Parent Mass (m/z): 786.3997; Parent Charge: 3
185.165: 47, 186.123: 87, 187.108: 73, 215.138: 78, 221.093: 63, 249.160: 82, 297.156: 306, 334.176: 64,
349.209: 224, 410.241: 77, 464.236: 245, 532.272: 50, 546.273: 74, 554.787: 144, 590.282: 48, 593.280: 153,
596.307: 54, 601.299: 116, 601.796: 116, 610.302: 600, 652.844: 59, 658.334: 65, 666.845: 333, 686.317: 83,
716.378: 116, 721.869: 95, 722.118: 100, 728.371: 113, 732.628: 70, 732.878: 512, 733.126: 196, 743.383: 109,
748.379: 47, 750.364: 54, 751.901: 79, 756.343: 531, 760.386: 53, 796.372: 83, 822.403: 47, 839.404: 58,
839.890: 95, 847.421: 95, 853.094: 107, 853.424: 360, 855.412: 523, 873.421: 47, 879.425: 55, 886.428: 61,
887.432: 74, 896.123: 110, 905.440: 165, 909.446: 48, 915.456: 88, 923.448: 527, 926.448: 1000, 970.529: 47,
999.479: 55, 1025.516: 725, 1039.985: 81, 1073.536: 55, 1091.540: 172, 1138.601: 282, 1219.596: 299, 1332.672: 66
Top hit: YGLGSKDTTPAQIVAVYEN[Deamidated]TTK (almost certain, 99%)
Modified residues: deamidation on N19; Formula: C104H165N25O37; Calculated mass: 2356.1798 Da; Mass error: -1.1 ppm; Intensity explained: 67%; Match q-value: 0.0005; Precursor neutral mass: 2356.177 Da
Ion assignments:
349.209,y_3 +TTK
464.236,y_4 +N[Deamidated]
593.280,y_5 +E
756.343,y_6 +Y
855.412,y_7 +V
926.448,y_8 +A
1025.516,y_9 +V
1138.601,y_10 +I
221.093,b_2 +YG
334.176,b_3 +L
822.403,b_8
923.448,b_9 +T
1091.540,b_11 +PA
546.273,b_11(2+)
1219.596,b_12 +Q
610.302,b_12(2+)
1332.672,b_13 +I
666.845,b_13(2+)
716.378,b_14(2+) +V
751.901,b_15(2+) +A
905.440,b_9-H2O
1073.536,b_11-H2O
601.299,b_12-H2O(2+)
658.334,b_13-NH3(2+)
743.383,b_15-NH3(2+)
297.156,internal PAQ
410.241,internal PAQI
601.796,b_12-H2O(2+)+i

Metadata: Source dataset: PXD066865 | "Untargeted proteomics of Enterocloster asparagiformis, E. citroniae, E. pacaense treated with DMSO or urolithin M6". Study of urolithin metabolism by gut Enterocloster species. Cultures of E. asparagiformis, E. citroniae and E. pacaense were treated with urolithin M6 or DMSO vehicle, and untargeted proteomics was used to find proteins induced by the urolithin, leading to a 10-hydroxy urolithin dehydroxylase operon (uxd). The sample: material: cell lysate; treatment: vehicle (DMSO); time: 4 h. enzyme=trypsin. What were the spectra measured on? Orbitrap Fusion.